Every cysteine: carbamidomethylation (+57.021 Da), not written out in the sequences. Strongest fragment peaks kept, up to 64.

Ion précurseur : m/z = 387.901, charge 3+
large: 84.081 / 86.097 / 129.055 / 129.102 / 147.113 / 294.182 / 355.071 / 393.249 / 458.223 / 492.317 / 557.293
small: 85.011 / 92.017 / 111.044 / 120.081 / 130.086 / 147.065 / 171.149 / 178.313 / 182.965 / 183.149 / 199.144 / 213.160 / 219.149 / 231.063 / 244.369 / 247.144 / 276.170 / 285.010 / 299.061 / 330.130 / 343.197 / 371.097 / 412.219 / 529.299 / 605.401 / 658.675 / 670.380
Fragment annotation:
147.113,y1 +K
294.182,y2 +F
393.249,y3 +V
492.317,y4 +V
605.401,y5 +L
343.197,b3 +KVD
458.223,b4 +D
557.293,b5 +V
670.380,b6 +L
129.102,y1-H2O
130.086,y1-NH3
276.170,y2-H2O
529.299,a5
171.149,internal-VV-CO
199.144,internal-VV
213.160,internal-VL
219.149,internal-VF-CO
247.144,internal-VF
330.130,internal-VDD
84.081,imm K-NH3
86.097,imm L/I
120.081,imm F
Best hit: KVDDVLVVFK (prob. 99%)
Modifications: none; Calculated mass: 1160.6805 Da; Explained intensity: 81%; Backbone bonds with an ion: 7 of 9; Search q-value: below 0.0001; Taxon: Nitrososphaera viennensis

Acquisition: The sample was taken from Nitrososphaera viennensis EN76. Recorded for this sample: strain: EN76; material: cells; treatment: copper limitation (TETA chelator); time: 13 days; extract: TRIzol protein extract. Cleaved with trypsin. Data were collected on Q Exactive Plus. Processing: isotope clusters collapsed and converted to charge 1; other peaks left as measured.